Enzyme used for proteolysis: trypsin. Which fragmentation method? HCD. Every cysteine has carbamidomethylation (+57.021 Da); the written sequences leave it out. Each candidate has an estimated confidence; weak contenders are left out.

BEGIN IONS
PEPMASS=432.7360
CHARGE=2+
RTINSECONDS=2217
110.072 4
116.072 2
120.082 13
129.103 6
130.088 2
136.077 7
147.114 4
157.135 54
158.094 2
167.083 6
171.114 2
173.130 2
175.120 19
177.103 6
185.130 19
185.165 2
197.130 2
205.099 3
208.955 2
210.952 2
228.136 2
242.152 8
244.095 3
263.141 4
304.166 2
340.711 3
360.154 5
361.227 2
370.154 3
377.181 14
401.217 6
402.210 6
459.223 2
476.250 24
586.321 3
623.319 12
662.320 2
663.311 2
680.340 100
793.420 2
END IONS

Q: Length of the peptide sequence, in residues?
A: Residue count: 8.

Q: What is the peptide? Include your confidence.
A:
- ALGFVSDR, firm, 99%

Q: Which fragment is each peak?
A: immonium F 120.082 | a2 157.135 | y1-NH3 158.094 | LG internal 171.114 | y1 175.120 | GF-CO internal 177.103 | b2 185.130 | GF internal 205.099 | b3 242.152 | GFV internal 304.166 | y3-NH3 360.154 | y3 377.181 | y4-NH3 459.223 | y4 476.250 | y5 623.319 | y6-NH3 663.311 | y6 680.340 | y7 793.420

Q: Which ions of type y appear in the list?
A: y1, y3, y4, y5, y6 and y7.

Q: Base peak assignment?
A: The peak at m/z 680.340 belongs to y6, i.e. the last 6 residues (GFVSDR), charge 1+.

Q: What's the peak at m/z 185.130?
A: The ion observed at m/z 185.130 is b2. It represents the first 2 residues (AL), charge 1+.